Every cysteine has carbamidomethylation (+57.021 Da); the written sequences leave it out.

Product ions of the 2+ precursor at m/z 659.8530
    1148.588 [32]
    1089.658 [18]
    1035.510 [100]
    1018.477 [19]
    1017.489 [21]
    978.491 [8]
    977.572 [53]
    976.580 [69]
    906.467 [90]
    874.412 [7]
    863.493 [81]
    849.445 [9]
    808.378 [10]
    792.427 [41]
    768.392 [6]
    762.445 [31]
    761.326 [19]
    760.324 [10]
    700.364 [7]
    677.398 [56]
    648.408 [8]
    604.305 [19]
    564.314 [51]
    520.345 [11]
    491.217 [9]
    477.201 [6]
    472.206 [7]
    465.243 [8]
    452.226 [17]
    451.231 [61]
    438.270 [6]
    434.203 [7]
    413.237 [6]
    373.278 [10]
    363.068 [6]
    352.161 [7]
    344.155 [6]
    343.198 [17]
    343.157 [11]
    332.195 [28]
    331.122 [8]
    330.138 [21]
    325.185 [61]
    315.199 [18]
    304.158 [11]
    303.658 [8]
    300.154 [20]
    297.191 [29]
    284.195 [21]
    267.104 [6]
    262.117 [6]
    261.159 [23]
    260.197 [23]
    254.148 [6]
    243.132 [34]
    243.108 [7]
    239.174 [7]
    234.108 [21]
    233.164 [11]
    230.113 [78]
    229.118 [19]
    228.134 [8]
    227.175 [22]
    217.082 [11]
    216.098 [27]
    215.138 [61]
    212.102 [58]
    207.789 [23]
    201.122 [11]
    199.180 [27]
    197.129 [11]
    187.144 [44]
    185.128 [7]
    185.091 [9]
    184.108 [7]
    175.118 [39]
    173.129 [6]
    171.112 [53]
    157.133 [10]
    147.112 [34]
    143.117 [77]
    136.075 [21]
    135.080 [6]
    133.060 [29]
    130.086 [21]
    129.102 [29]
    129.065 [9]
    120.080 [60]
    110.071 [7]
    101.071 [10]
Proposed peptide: GLLENDIIFER
Estimated confidence: 99%
Modifications: none
Calculated monoisotopic mass: 1317.6929 Da
Backbone bonds with an ion: 9 of 10
Neutral mass: 1317.691 Da
Order not fixed by the main ion series: G1-L2
Assigned peaks: 120.080 is imm. F, 143.117 is a2, 171.112 is b2, 175.118 is y1, 284.195 is b3, 304.158 is y2, 413.237 is b4, 434.203 is y3-17, 451.231 is y3, 472.206 is int. LEND, 564.314 is y4, 677.398 is y5, 792.427 is y6, 906.467 is y7, 1017.489 is y8-18, 1018.477 is y8-17, 1035.510 is y8, 1148.588 is y9

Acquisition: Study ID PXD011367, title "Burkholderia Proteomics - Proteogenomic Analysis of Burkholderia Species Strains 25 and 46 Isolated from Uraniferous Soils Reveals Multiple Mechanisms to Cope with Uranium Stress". Sampled organism(s): Burkholderia sp. H5.7(2011). Experimental condition: strain: SRS-46; genome: SAMN08567954; material: cells; treatment: uranyl nitrate; dose: 1000 µM uranium; time: 1 day; medium: 4 M medium with 0.04% yeast extract. The protease here was trypsin. Instrument: Q Exactive.